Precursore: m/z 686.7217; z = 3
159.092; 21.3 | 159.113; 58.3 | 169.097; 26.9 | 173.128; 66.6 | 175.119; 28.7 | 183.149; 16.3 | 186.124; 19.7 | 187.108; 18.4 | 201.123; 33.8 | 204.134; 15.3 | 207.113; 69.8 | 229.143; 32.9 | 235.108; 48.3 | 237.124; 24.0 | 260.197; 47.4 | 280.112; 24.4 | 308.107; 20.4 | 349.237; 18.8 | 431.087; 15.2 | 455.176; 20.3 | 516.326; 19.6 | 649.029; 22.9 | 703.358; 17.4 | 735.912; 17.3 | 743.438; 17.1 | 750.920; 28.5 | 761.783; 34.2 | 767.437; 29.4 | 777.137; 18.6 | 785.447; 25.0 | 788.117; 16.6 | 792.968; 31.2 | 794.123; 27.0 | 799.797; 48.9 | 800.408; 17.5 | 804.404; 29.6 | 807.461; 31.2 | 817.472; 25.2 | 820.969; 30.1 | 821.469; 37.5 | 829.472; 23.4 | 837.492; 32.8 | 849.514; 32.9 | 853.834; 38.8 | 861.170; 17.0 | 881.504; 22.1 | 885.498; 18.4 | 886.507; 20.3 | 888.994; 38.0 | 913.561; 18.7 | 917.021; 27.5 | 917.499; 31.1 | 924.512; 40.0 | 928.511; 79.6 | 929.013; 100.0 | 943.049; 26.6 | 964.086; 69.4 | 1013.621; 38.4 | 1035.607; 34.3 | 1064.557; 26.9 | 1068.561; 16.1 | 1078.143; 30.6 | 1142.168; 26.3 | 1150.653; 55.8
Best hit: LPAYLTVQFVRFQYKGK
Assignment confidence: good
Elemental formula: C100H152N24O23
Mass error: -1.4 ppm
Matched intensity: 12%
Backbone bonds with an ion: 7 of 16
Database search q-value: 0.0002
From protein: Ubiquitin carboxyl-terminal hydrolase (Usp14, Q9VKZ8)
Matched peaks: {"183.149": "a2", "186.124": "y2-H2O", "187.108": "y2-NH3", "204.134": "y2", "649.029": "y16^3", "750.920": "y12^2", "807.461": "y13^2", "886.507": "b8", "888.994": "y14^2", "924.512": "y15^2"}

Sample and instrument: The sample is from Drosophila melanogaster. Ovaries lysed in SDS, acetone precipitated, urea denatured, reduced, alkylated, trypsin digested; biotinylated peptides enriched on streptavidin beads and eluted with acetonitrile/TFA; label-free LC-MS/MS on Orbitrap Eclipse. Experimental condition: material: ovary; genotype: transgenic Zucchini-TurboID; treatment: bait: Zucchini-TurboID; extract: streptavidin-enriched biotinylated peptides. Proteins were cut into peptides with trypsin. The mass spectrometer used was Orbitrap Eclipse, with HCD as the fragmentation method.